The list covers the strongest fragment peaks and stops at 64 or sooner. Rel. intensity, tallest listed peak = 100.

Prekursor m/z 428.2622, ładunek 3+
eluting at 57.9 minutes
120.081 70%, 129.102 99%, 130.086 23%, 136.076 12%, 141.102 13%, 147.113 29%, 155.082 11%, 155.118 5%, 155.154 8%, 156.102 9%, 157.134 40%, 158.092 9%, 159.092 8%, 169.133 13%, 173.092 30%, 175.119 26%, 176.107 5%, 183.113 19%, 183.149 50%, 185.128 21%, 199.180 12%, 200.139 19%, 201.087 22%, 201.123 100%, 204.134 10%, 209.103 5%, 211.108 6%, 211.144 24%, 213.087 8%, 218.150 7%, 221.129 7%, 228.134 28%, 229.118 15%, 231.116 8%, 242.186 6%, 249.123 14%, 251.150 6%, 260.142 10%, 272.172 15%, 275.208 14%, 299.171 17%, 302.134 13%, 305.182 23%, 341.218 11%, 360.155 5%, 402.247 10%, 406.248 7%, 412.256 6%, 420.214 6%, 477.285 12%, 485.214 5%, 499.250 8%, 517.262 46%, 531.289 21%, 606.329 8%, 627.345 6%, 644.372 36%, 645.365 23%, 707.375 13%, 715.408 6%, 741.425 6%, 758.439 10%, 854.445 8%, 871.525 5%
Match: IALNLLKPDTGK 99%
PTMs: none | Observed mass: 1281.765 Da | Order not fixed by the main ion series: I1-A2, L3-N4, L6-K7
What each peak is: y1-H2O at 129.102, y5 at 517.262, a2 at 157.134, y1 at 147.113, y3 at 305.182, y1-NH3 at 130.086, b2 at 185.128, internal-ALN at 299.171, internal-LNL at 341.218, y7 at 758.439, y2 at 204.134, y5-H2O at 499.250, y4 at 420.214, b4 at 412.256, y6-H2O at 627.345, y8 at 871.525
Likely also present: DLAEFTEAMKK, charge 3, m/z 428.22; its peaks: b2 at 229.118, y2 at 275.208, y3 at 406.248, y4 at 477.285, y5 at 606.329, y6 at 707.375, y7 at 854.445

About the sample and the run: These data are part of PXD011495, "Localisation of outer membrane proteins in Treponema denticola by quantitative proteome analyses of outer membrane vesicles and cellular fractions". Sample: Treponema denticola ATCC 35405. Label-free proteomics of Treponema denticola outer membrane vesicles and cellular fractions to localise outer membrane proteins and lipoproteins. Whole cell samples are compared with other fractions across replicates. Conditions of this sample: strain: ATCC 35405. Proteins were subjected to digestion with trypsin. The instrument in this experiment was Q Exactive.